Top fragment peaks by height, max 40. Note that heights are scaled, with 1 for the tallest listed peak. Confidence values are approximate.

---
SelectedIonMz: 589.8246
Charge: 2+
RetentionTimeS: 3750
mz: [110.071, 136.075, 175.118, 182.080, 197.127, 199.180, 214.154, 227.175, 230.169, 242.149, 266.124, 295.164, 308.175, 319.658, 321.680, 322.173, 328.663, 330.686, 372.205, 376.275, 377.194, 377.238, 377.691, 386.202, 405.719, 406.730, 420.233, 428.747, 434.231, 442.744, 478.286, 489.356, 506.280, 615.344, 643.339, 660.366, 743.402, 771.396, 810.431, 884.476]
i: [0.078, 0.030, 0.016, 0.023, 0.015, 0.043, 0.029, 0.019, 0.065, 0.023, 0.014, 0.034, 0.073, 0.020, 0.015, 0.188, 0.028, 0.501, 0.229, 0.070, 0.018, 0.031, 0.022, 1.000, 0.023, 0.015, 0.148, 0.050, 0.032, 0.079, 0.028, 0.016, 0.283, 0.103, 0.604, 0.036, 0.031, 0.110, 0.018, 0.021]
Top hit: [TMT6plex]-FEHQLLY
Confidence in the match: secure
Not ruled out: nothing close
Theoretical neutral mass: 1177.6334 Da
Precursor error: +1.0 ppm
Intensity explained: 65%
Bonds covered: 6 of 6
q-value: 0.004
Specificity: one end was not made by the enzyme
Marked peaks: 182.08 y1, 295.16 y2, 377.24 b1, 506.28 b2, 643.34 b3, 771.40 b4, 386.20 b4(2+), 884.48 b5, 442.74 b5(2+), 377.19 b4-H2O(2+), 377.69 b4-NH3(2+), 434.23 b5-NH3(2+), 478.29 a2, 615.34 a3, 743.40 a4, 199.18 int(LL-CO), 214.15 int(QL-CO), 227.18 int(LL), 242.15 int(QL), 266.12 int(HQ), 110.07 immonium H, 136.08 immonium Y, 230.17 cleaved tag

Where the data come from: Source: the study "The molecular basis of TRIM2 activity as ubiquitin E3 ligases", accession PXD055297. The study covers Homo sapiens and Mus musculus. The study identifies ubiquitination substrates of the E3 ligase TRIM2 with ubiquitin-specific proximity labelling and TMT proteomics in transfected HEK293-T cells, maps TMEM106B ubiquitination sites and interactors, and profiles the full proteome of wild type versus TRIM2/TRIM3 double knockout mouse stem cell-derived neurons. Sample conditions: method: TMT isobaric labelling, high pH reversed-phase fractionation, nanoLC-MS/MS DDA; fraction: fraction 11. Proteolysis: trypsin. Which fragmentation method? HCD.